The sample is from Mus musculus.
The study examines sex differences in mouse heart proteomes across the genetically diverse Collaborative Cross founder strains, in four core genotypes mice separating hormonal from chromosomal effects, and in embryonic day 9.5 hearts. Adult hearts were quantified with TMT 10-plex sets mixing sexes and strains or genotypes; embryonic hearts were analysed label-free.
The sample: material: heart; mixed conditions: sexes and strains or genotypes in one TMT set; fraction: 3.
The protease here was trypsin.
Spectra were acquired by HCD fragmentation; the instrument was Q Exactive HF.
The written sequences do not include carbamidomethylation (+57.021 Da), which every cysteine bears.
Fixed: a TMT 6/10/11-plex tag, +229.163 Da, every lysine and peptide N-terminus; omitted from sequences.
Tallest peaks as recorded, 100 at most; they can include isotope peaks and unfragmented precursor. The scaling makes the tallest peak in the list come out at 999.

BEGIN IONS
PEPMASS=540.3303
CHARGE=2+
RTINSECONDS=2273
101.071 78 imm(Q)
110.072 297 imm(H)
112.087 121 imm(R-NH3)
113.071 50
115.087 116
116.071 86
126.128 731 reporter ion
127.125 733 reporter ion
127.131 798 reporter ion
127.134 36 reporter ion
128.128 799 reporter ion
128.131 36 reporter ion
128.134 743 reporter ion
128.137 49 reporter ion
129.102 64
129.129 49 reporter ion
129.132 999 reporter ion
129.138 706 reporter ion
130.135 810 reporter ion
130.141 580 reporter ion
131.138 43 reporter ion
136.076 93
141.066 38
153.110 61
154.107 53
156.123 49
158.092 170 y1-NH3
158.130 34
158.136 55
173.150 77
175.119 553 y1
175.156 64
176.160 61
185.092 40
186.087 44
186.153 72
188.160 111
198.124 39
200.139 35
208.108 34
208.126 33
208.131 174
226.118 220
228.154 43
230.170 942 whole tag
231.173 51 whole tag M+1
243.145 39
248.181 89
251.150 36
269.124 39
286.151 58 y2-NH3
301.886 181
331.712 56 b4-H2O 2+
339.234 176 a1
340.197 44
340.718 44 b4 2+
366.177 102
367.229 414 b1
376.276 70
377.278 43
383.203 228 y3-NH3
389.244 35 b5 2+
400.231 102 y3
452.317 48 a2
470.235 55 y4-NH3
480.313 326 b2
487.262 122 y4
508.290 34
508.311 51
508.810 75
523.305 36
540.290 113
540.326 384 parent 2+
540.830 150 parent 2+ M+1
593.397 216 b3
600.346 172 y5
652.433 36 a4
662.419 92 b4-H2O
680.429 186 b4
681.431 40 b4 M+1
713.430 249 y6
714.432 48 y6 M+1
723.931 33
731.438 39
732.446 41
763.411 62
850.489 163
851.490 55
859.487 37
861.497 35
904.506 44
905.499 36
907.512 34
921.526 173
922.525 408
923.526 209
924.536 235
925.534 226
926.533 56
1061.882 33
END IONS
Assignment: HLLSPQR (very high, 99%)
Elemental formula: C45[13C]4H83N14[15N]O12
Mass error: +1.0 ppm
Matched intensity: 73%
Bond coverage: 6 of 6
Measured neutral mass: 1078.646 Da
Stretches of unproven order: none